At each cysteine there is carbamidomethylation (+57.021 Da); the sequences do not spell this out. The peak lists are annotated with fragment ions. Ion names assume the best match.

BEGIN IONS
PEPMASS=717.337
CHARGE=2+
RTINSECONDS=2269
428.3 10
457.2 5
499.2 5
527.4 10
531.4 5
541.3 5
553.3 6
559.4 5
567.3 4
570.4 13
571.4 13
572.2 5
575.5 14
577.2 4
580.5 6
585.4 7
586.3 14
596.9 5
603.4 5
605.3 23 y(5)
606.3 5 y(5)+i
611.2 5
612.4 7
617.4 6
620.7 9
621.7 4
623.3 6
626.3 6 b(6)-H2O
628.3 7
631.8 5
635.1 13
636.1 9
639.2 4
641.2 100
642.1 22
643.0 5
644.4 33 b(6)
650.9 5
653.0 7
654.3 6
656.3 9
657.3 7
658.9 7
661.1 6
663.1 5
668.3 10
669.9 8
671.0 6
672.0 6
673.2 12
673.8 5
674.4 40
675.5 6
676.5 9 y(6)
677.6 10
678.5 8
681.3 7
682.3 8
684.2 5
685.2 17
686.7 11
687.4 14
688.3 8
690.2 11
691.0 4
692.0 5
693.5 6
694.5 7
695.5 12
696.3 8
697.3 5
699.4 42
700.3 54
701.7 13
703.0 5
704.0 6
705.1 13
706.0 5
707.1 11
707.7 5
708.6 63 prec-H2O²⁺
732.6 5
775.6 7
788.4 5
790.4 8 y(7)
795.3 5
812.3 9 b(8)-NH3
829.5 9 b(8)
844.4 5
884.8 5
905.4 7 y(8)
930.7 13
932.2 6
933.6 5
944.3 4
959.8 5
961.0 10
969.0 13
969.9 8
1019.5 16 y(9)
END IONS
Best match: VTDVNDNAPAFDR (good, 90%)
Modifications: none
Elemental formula: C60H92N18O23
Bonds covered: 5 of 12
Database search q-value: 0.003
From protein: Protocadherin-16 (DCHS1, Q96JQ0)
Organism: Homo sapiens
Order taken from the database: V1-V4, P9-R13

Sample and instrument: organism=Homo sapiens. Sample conditions: method: Orbitrap Fusion Lumos, trypsin digest, CID. Digestion: trypsin. Fragmentation technique: CID. MS2 resolution: low (0.5 m/z tolerance).